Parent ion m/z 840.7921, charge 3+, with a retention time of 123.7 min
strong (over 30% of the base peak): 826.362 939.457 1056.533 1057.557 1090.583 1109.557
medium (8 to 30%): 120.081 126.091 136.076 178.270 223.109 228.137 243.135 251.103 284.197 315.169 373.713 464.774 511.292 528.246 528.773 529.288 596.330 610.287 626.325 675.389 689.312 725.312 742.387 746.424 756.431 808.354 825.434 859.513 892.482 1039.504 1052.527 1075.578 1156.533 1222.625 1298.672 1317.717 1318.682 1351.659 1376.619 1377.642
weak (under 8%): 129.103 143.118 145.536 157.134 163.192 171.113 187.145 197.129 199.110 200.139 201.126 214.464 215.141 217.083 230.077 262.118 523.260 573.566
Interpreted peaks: 892.482 y(8); 1090.583 y(10) +PT; 675.389 b(6); 746.424 b(7) +A; 373.713 b(7)^2+; 859.513 b(8) +I; 1075.578 b(10) +SE; 1317.717 b(12) +IE; 129.103 y(1)-H2O; 464.774 b(9)-H2O^2+; 1057.557 b(10)-H2O; 529.288 b(10)-H2O^2+; 284.197 int. VAI; 120.081 immonium F
Rank 1: HLPIDVAISEIEIPTPFEVTATK
Confidence: 85%
Next best: none
Calculated monoisotopic mass: 2519.3523 Da
Error: +0.9 ppm
Bond coverage: 7 of 22
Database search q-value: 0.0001
Neutral mass: 2519.354 Da
Peptide ends: one end was not made by the enzyme
Order taken from the database: H1-V6, S9-E10, I11-E12, P14-T15, P16-K23

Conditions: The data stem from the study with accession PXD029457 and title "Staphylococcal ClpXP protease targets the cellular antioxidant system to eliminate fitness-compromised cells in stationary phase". The sample derives from Staphylococcus aureus. Proteins were proteolysed with trypsin. Measured on Orbitrap Fusion Lumos.